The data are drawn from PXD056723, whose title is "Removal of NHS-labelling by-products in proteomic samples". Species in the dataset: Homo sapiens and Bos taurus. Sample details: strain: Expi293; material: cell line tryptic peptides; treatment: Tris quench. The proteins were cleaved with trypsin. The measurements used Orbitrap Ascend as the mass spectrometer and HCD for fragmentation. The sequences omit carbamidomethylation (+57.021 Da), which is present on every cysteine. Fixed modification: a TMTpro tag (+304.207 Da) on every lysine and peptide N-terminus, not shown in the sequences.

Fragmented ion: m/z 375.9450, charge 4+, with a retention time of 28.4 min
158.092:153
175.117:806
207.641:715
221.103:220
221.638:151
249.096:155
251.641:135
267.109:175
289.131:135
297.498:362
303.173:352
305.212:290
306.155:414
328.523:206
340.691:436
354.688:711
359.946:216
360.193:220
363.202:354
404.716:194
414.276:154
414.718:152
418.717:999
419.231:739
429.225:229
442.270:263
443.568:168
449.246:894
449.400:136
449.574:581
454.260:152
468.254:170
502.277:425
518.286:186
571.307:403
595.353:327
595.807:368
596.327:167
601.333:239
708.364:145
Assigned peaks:
mz,ion
158.09,y1-NH3
175.12,y1
221.64,b1(2+)
289.13,y2-NH3
305.21,cleaved tag
306.16,y2
354.69,b3(2+)
359.95,parent-CH4SO(4+)
360.19,VM(ox)L internal
414.28,a1
418.72,b4(2+)
442.27,b1
468.25,b5(2+)
502.28,y4-CH4SO
571.31,b2
708.36,b3
Top candidate: HEHQVM(ox)LMR
ID confidence: 98%
Mods: oxidation on M6
Calculated mass: 1499.7662 Da
Precursor error: -10.2 ppm
Share of listed intensity explained: 43%
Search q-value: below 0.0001
Precursor neutral mass: 1499.751 Da
Stretches of unproven order: M6-L7